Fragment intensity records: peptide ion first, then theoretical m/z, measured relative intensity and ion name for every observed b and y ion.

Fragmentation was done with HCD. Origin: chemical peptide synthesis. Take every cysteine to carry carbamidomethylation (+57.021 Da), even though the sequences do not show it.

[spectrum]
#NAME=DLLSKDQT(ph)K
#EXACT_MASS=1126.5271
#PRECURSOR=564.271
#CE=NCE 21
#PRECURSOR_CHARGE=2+
pico 147.113 intens. 17 (y1), pico 229.118 intens. 73 (b2), pico 328.127 intens. 6 (y2), pico 342.202 intens. 30 (b3), pico 393.673 intens. 6 (y6(2+)), pico 429.234 intens. 15 (b4), pico 450.215 intens. 92 (y7(2+)), pico 456.185 intens. 19 (y3), pico 506.757 intens. 87 (y8(2+)), pico 571.212 intens. 22 (y4)
pico 672.356 intens. 37 (b6), pico 699.307 intens. 17 (y5), pico 786.339 intens. 100 (y6), pico 800.415 intens. 22 (b7), pico 899.423 intens. 44 (y7)

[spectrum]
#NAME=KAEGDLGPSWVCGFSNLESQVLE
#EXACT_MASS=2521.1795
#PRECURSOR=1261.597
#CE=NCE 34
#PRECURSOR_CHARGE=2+
pico 148.060 intens. 19 (y1), pico 200.139 intens. 40 (b2), pico 261.145 intens. 48 (y2), pico 329.182 intens. 26 (b3), pico 360.213 intens. 9 (y3), pico 386.203 intens. 14 (b4), pico 501.230 intens. 58 (b5), pico 614.314 intens. 84 (b6), pico 671.336 intens. 76 (b7), pico 752.848 intens. 11 (b14(2+))
pico 768.389 intens. 10 (b8), pico 796.364 intens. 15 (b15(2+)), pico 853.386 intens. 14 (b16(2+)), pico 855.421 intens. 44 (b9), pico 909.928 intens. 49 (b17(2+)), pico 974.449 intens. 8 (b18(2+)), pico 1041.500 intens. 67 (b10), pico 1131.528 intens. 9 (b21(2+)), pico 1140.568 intens. 100 (b11), pico 1300.599 intens. 27 (b12)
pico 1357.620 intens. 9 (b13), pico 1504.689 intens. 9 (b14)

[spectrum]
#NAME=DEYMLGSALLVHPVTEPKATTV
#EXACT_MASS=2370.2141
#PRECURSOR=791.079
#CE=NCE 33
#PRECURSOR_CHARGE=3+
pico 110.071 intens. 8 (Imm-H), pico 219.134 intens. 8 (y2), pico 245.077 intens. 100 (b2), pico 320.182 intens. 2 (y3), pico 373.208 intens. 1 (y7(2+)), pico 408.140 intens. 97 (b3), pico 519.314 intens. 2 (y5), pico 521.793 intens. 3 (y10(2+)), pico 539.181 intens. 12 (b4), pico 590.322 intens. 9 (y11(2+))
pico 616.366 intens. 28 (y6), pico 639.856 intens. 1 (y12(2+)), pico 652.265 intens. 1 (b5), pico 696.398 intens. 4 (y13(2+)), pico 745.409 intens. 2 (y7), pico 752.940 intens. 4 (y14(2+)), pico 788.459 intens. 3 (y15(2+)), pico 831.975 intens. 4 (y16(2+)), pico 846.457 intens. 4 (y8), pico 860.486 intens. 20 (y17(2+))
pico 917.028 intens. 10 (y18(2+)), pico 945.525 intens. 2 (y9), pico 982.548 intens. 4 (y19(2+)), pico 1042.578 intens. 31 (y10), pico 1179.637 intens. 12 (y11), pico 1278.705 intens. 4 (y12)

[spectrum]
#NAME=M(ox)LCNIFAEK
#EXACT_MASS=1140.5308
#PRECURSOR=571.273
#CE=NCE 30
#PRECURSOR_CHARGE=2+
pico 147.113 intens. 33 (y1), pico 261.127 intens. 19 (b2), pico 276.155 intens. 15 (y2), pico 347.193 intens. 28 (y3), pico 421.157 intens. 10 (b3), pico 441.213 intens. 7 (y7(2+)), pico 494.261 intens. 39 (y4), pico 497.755 intens. 2 (y8(2+)), pico 607.345 intens. 14 (y5), pico 648.284 intens. 11 (b5)
pico 721.388 intens. 33 (y6), pico 866.390 intens. 2 (b7), pico 881.419 intens. 100 (y7), pico 994.503 intens. 17 (y8)

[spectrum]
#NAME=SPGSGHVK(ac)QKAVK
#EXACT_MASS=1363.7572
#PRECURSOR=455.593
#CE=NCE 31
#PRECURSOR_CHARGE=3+
pico 147.113 intens. 13 (y1), pico 185.092 intens. 11 (b2), pico 242.114 intens. 2 (b3), pico 246.181 intens. 6 (y2), pico 317.218 intens. 5 (y3), pico 372.242 intens. 2 (y6(2+)), pico 421.777 intens. 8 (y7(2+)), pico 445.313 intens. 3 (y4), pico 490.306 intens. 6 (y8(2+)), pico 518.817 intens. 9 (y9(2+))
pico 523.226 intens. 1 (b6), pico 560.299 intens. 2 (b11(2+)), pico 562.333 intens. 14 (y10(2+)), pico 573.372 intens. 5 (y5), pico 590.844 intens. 100 (y11(2+)), pico 609.833 intens. 1 (b12(2+)), pico 639.370 intens. 23 (y12(2+)), pico 743.477 intens. 12 (y6), pico 842.546 intens. 8 (y7)

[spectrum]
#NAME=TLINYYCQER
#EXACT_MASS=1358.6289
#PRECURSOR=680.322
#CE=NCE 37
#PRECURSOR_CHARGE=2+
pico 175.119 intens. 32 (y1), pico 215.139 intens. 97 (b2), pico 304.162 intens. 8 (y2), pico 328.223 intens. 5 (b3), pico 432.220 intens. 11 (y3), pico 442.266 intens. 2 (b4), pico 592.251 intens. 40 (y4), pico 605.329 intens. 1 (b5), pico 755.314 intens. 65 (y5), pico 918.377 intens. 52 (y6)
pico 1032.420 intens. 100 (y7), pico 1145.504 intens. 48 (y8)

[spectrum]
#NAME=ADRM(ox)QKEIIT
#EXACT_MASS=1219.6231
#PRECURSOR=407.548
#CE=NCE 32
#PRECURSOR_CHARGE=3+
pico 120.066 intens. 100 (y1), pico 187.071 intens. 3 (b2), pico 233.150 intens. 2 (y2), pico 343.172 intens. 5 (b3), pico 373.684 intens. 15 (b6(2+)), pico 438.206 intens. 84 (b7(2+)), pico 490.208 intens. 6 (b4), pico 494.748 intens. 56 (b8(2+)), pico 551.290 intens. 2 (b9(2+)), pico 618.266 intens. 21 (b5)
pico 746.361 intens. 12 (b6), pico 875.404 intens. 15 (b7), pico 988.488 intens. 5 (b8)